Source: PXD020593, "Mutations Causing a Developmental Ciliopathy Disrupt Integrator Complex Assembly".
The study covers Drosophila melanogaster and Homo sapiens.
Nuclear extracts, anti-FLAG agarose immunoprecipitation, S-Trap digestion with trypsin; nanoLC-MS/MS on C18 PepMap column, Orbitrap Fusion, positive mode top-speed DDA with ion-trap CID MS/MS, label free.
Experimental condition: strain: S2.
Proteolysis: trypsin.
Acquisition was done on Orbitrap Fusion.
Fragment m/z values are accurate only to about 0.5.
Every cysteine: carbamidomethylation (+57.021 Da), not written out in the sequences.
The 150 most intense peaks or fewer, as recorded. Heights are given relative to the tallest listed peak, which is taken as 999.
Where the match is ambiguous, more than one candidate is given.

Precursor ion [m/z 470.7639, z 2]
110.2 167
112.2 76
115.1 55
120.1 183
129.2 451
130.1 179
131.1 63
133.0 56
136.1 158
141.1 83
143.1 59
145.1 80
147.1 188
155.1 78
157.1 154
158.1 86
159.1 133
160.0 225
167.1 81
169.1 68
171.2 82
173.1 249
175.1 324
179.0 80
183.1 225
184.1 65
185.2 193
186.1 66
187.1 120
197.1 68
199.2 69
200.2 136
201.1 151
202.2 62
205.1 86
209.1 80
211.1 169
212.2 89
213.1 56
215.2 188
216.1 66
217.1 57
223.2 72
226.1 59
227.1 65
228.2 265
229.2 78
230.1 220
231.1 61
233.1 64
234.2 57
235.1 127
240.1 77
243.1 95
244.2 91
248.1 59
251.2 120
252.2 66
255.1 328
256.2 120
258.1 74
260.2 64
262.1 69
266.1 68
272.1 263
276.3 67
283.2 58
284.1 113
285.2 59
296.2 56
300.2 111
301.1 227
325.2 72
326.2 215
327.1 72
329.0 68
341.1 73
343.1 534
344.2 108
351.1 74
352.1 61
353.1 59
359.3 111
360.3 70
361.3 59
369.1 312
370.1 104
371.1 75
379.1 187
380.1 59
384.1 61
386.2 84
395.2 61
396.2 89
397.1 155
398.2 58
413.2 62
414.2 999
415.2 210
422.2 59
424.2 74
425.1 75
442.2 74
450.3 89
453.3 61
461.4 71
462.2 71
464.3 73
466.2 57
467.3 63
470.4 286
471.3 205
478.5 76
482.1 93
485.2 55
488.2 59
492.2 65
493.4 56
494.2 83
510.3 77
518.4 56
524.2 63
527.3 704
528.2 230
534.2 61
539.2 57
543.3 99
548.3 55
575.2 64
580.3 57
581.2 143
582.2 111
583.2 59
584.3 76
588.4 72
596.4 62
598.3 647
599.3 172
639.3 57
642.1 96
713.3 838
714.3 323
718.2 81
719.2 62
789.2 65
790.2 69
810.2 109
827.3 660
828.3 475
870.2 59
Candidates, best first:
* INDALAAPR	very high
Mods: none
Molecular formula: C40H69N13O13
Calculated monoisotopic mass: 939.5138 Da
Bonds covered: 5 of 8
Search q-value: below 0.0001
Organism: Drosophila melanogaster
Residues the ladder does not order: D3-A4, L5-A7
Assignments: 175.1 is y1 | 272.1 is y2 | 527.3 is y5 | 713.3 is y7 | 827.3 is y8 | 228.2 is b2 | 211.1 is b2-NH3 | 200.2 is a2 | 326.2 is y3-NH3 or b3-NH3 | 343.1 is y3 or b3 | 396.2 is b4-H2O or y4-H2O | 397.1 is b4-NH3 or y4-NH3 | 414.2 is y4 or b4 | 598.3 is y6 or b6 | 528.2 is y5 13C | 714.3 is y7 13C